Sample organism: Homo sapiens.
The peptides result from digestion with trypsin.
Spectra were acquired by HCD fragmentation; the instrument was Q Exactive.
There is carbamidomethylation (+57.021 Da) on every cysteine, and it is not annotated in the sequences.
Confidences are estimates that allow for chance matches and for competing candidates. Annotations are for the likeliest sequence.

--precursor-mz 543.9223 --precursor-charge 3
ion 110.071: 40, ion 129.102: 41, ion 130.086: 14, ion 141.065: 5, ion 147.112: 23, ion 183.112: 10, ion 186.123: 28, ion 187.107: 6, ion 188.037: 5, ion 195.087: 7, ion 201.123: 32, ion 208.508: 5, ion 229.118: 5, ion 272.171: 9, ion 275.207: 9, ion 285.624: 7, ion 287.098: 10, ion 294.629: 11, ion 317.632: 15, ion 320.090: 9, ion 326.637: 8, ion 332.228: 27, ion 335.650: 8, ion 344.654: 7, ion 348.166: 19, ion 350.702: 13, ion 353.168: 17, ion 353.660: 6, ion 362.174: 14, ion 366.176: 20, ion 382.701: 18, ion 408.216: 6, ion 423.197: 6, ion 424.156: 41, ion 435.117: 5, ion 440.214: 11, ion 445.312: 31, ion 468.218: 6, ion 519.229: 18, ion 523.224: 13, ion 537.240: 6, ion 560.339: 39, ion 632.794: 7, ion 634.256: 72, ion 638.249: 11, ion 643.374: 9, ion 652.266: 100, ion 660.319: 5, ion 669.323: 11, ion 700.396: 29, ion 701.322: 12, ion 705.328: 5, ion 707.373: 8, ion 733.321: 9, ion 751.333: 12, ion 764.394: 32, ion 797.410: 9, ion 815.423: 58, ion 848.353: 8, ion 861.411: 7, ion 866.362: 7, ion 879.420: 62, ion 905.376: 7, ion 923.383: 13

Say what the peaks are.
b6 = 652.266; b6-H2O = 634.256; y8 = 879.420; y8-CH4SO = 815.423; y1-H2O = 129.102; int(HGND) = 424.156; imm H = 110.071; y5 = 560.339; y7 = 764.394; a2 = 201.123; y4 = 445.312; y7-CH4SO = 700.396; int(GK) = 186.123; y3 = 332.228; y1 = 147.112; b3 = 366.176; b3-H2O = 348.166; b5-H2O = 519.229; y7++ = 382.701; b6-H2O++ = 317.632; y1-NH3 = 130.086; b9 = 923.383; y7-CH4SO++ = 350.702; y13++ = 701.322; b7 = 751.333; y8++ = 440.214; y13-CH4SO++ = 669.323; int(GND) = 287.098; y6-CH4SO = 643.374; int(DGM[Oxidation]) = 320.090; b7-H2O = 733.321; y2 = 275.207; b6++ = 326.637; y6 = 707.373; b8-H2O = 848.353; y8-H2O = 861.411; int(HG) = 195.087; b9-H2O = 905.376; b8 = 866.362; y12++ = 632.794; y8-CH4SO++ = 408.216; b4 = 423.197; b5 = 537.240; int(DGM[Oxidation]D) = 435.117; b2 = 229.118

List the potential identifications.
EVHGNDVDGM[Oxidation]DLGKK [confident, 99%]

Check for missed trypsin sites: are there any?
n = 1; after K14.

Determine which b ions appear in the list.
b2, b3, b4, b5, b6, b7, b8 and b9.